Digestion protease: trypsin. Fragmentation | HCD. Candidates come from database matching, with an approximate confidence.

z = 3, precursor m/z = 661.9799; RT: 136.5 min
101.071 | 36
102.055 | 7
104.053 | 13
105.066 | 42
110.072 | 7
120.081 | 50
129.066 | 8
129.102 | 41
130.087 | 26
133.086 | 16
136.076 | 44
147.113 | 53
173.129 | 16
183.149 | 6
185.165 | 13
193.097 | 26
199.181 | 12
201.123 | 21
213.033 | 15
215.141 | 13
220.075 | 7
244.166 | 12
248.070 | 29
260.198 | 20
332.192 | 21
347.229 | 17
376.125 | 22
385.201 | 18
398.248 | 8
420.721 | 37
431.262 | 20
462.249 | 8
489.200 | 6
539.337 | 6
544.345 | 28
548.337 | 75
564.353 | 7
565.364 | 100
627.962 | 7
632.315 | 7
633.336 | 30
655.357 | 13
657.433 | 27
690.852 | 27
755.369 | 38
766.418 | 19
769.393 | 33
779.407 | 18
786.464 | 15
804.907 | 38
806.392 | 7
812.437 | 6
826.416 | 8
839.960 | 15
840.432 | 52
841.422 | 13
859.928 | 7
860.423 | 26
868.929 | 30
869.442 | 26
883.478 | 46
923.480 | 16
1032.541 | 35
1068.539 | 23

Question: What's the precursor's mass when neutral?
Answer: That works out to 1982.918 Da: (m/z − 1.00728) × 3.

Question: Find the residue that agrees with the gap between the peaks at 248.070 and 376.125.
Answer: The interval measures 128.055 and matches glutamine (Q), residue mass 128.059.

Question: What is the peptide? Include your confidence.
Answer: SC[+57.0215]QVEN[+0.9840]GRVIAC[+57.0215]FDSLK
Match probability: 99%

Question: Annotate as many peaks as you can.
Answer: 147.113: y1, 120.081: immonium F, 129.102: y1-H2O, 755.369: y13²⁺, 804.907: y14²⁺, 101.071: immonium Q, 633.336: y11²⁺, 868.929: y15²⁺, 248.070: b2, 690.852: y12²⁺, 130.087: y1-NH3, 860.423: y15-NH3²⁺, 376.125: b3, 260.198: y2, 347.229: y3, 462.249: y4, 220.075: a2, 102.055: immonium E, 859.928: y15-H2O²⁺

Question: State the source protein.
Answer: Muscleblind-like protein 1 (MBNL1, Q9NR56), residues 42 to 58 (shared; other genes: 1).

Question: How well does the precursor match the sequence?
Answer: Error in ppm: -0.6 (calculated m/z 661.9803).

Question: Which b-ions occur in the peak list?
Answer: b2 and b3.

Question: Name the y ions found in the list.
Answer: y1, y2, y3, y4, y11, y12, y13, y14 and y15.